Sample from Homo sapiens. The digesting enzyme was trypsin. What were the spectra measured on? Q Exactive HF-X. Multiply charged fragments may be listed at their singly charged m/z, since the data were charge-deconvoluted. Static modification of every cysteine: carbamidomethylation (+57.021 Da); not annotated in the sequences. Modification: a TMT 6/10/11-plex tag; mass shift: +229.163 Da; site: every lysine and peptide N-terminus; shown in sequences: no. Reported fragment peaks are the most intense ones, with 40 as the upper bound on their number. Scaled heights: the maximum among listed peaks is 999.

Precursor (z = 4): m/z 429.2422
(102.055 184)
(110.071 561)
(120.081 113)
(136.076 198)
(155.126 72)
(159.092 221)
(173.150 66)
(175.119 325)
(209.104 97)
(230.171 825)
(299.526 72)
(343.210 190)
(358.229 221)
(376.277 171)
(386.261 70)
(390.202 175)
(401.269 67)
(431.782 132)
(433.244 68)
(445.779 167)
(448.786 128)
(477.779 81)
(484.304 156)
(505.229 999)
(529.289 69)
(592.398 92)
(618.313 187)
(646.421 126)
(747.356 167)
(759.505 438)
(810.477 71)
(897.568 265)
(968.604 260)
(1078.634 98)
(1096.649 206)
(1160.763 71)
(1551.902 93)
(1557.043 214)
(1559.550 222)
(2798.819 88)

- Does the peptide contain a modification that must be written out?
  No reportable modification.

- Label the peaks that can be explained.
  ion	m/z
imm E	102.06
imm H	110.07
y1	175.12
int(AH)	209.10
whole tag	230.17
y5^3+	299.53
b1	390.20
y5^2+	448.79
y6^2+	484.30
b2	505.23
b3	618.31
y3	646.42
b4	747.36
y4	759.51
y7-H2O	1078.63
y7	1096.65

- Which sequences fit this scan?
  CDLEAHLKNR (0.99)

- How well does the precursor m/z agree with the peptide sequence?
  Calc. m/z 429.2422, error 0.0 ppm.

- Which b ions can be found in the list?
  b1, b2, b3 and b4.

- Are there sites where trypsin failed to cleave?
  Yes, 1; the enzyme did not cut after K8.

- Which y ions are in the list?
  y1, y3, y4, y5, y6 and y7.